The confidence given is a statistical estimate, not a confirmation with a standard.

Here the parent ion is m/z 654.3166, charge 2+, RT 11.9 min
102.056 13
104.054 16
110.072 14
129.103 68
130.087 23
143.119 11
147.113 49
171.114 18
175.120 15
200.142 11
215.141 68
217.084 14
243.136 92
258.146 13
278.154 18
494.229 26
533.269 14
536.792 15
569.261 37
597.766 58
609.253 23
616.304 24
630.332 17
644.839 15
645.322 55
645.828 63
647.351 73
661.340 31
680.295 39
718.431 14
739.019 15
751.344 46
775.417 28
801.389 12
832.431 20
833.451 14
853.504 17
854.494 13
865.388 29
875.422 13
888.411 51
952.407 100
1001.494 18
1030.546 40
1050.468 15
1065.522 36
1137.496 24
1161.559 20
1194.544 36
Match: ELISNAADAM[Oxidation]EK
Confidence: 0.99
Other contenders: none close
PTMs: oxidation on M10; Elemental formula: C53H90N14O22S; Precursor mass error: +8.5 ppm; Intensity explained: 41%; Protein's organism: Acididesulfobacillus acetoxydans; Precursor neutral mass: 1306.619 Da; Residues whose order the peaks leave open: E1-L2, S4-A6, A9-E11
Ion assignments: y1 +K = 147.113; y4 +AM[Oxidation]E = 494.229; y5 +D = 609.253; y6 +A = 680.295; y9 +SNA = 952.407; b2 +EL = 243.136; y1-H2O = 129.103; y1-NH3 = 130.087; y2-H2O = 258.146; y9-CH4SO = 888.411; y10-CH4SO = 1001.494; y11-NH3 = 1161.559; a1 = 102.056; a2 = 215.141; immonium M = 104.054

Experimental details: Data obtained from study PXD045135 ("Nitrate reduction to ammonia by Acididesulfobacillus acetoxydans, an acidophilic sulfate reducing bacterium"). The sample derives from Acididesulfobacillus acetoxydans. Experimental condition: strain: DSM 29876; material: cells; medium: anoxic basal medium with glycerol and yeast extract; time: mid-exponential phase; treatment: nitrate as electron acceptor (20 mM nitrate). Protease for the digest: trypsin. Acquisition: HCD on Orbitrap Exploris 480.